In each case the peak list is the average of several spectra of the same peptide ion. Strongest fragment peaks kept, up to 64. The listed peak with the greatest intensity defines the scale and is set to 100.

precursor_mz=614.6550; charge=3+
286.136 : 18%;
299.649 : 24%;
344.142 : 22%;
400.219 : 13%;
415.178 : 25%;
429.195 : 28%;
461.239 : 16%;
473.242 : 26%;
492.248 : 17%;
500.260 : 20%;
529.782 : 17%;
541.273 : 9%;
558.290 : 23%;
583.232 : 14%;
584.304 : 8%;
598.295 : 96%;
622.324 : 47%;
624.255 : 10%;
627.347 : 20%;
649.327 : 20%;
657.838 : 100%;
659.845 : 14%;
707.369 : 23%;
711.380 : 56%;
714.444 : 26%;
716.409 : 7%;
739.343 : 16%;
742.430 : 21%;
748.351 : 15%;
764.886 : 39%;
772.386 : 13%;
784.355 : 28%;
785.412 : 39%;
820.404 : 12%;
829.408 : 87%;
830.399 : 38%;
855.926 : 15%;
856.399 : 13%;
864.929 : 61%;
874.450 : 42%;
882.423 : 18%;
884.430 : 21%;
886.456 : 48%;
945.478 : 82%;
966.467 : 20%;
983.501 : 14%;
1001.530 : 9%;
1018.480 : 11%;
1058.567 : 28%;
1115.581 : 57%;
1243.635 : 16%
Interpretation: IAEDVAQGLAYIHQASR (confidence 0.99)
Formula: C80H128N24O26 | Explained intensity: 68% | Cleavages seen: 13 of 16
Peak assignments:
- DVA internal, 286.136
- y5^2, 299.649
- EDV internal, 344.142
- AEDV internal, 415.178
- b4, 429.195
- y4, 461.239
- y8^2, 473.242
- y9^2, 529.782
- y10^2, 558.290
- y5, 598.295
- y11^2, 622.324
- y12-NH3^2, 649.327
- y12^2, 657.838
- y13^2, 707.369
- y6, 711.380
- y14^2, 764.886
- y15-H2O^2, 820.404
- y15^2, 829.408
- y16-H2O^2, 855.926
- y16-NH3^2, 856.399
- y16^2, 864.929
- y7, 874.450
- y8, 945.478
- y9, 1058.567
- y10, 1115.581
- y11, 1243.635

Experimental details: Sample: Zea mays. The fragments were produced by CID.